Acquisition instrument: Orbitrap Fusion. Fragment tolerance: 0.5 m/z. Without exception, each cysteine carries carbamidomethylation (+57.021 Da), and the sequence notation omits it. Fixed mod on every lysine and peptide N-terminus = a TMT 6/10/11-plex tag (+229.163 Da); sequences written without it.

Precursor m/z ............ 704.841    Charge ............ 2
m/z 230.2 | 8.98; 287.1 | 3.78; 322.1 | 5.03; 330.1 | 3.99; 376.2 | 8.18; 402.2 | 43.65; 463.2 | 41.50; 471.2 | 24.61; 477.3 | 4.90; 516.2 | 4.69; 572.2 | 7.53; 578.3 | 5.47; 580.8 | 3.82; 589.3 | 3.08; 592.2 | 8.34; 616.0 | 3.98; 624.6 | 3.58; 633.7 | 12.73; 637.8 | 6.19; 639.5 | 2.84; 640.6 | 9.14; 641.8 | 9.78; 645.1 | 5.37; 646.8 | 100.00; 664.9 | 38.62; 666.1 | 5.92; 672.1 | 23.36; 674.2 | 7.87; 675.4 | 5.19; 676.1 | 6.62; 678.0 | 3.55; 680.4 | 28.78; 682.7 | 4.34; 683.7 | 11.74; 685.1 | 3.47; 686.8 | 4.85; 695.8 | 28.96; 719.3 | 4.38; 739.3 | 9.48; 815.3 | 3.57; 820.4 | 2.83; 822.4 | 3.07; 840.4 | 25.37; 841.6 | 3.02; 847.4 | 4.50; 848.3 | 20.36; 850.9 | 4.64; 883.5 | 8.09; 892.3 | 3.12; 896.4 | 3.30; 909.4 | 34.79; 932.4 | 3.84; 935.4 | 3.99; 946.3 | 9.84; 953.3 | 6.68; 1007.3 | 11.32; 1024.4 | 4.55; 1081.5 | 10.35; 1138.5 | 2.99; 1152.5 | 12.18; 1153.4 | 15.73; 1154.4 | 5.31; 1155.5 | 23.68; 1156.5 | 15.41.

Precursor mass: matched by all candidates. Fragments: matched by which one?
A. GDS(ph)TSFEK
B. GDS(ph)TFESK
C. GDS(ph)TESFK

(B)

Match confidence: 0.90
Not ruled out: GDST(ph)FESK (prob. 0.10)
Peak annotations, assuming the first: 287.1 = b1, 376.2 = y1, 402.2 = b2, 463.2 = y2, 471.2 = b3-H3PO4, 572.2 = b4-H3PO4, 592.2 = y3, 695.8 = p-H2O++, 719.3 = b5-H3PO4, 739.3 = y4, 822.4 = y5-H2O, 840.4 = y5, 848.3 = b6-H3PO4, 909.4 = y6-H3PO4, 935.4 = b7-H3PO4, 946.3 = b6, 1007.3 = y6, 1024.4 = y7-H3PO4